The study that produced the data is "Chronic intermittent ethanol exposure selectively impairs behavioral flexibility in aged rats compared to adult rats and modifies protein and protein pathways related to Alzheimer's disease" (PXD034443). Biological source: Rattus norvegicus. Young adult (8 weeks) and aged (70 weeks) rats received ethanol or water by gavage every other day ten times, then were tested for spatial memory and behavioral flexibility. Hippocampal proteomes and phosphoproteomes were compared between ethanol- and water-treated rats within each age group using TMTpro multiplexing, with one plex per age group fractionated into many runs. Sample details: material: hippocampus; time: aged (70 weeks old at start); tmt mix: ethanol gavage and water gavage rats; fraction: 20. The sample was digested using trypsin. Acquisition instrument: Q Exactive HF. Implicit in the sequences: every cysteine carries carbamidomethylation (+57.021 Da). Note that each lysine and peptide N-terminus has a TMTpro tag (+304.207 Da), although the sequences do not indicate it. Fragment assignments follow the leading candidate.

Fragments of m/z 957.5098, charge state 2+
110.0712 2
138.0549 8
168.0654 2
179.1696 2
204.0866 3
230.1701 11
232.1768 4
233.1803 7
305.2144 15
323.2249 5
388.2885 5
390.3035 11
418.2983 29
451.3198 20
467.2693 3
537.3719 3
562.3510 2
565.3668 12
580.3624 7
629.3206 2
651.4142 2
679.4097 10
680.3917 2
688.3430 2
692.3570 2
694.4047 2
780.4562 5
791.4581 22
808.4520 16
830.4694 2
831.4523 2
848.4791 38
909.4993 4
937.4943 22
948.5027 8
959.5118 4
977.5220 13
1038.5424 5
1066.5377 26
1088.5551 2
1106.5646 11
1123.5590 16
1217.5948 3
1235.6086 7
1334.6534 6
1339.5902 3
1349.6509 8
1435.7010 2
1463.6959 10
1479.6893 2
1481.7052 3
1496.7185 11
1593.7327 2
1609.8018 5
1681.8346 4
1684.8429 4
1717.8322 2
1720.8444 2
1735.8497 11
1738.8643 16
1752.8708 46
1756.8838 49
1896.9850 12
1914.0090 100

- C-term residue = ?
  K, lysine.

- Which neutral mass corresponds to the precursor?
  Applying (m/z − 1.00728) × 2 yields 1913.005 Da.

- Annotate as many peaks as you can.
  451.3198 is y1 +K; 580.3624 is y2 +E; 694.4047 is y3 +N; 791.4581 is y4 +P; 848.4791 is y5 +G; 977.5220 is y6 +E; 1106.5646 is y7 +E; 1235.6086 is y8 +E; 1349.6509 is y9 +N; 1496.7185 is y10 +F; 418.2983 is b1 +L; 565.3668 is b2 +F; 679.4097 is b3 +N; 808.4520 is b4 +E; 937.4943 is b5 +E; 1066.5377 is b6 +E; 1123.5590 is b7 +G; 1334.6534 is b9 +PN; 1463.6959 is b10 +E; 562.3510 is y2-H2O; 830.4694 is y5-H2O; 831.4523 is y5-NH3; 959.5118 is y6-H2O; 1088.5551 is y7-H2O; 1217.5948 is y8-H2O; 1479.6893 is y10-NH3; 390.3035 is a1; 537.3719 is a2; 651.4142 is a3; 780.4562 is a4; 909.4993 is a5; 1038.5424 is a6; 1435.7010 is a10; 948.5027 is precursor-H2O++; 1914.0090 is precursor; 305.2144 is whole tag

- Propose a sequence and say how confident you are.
  1) LFNEEEGPNEK (near certain)

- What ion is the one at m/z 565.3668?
  m/z 565.3668, ion b2, the first 2 residues (LF), charge 1+.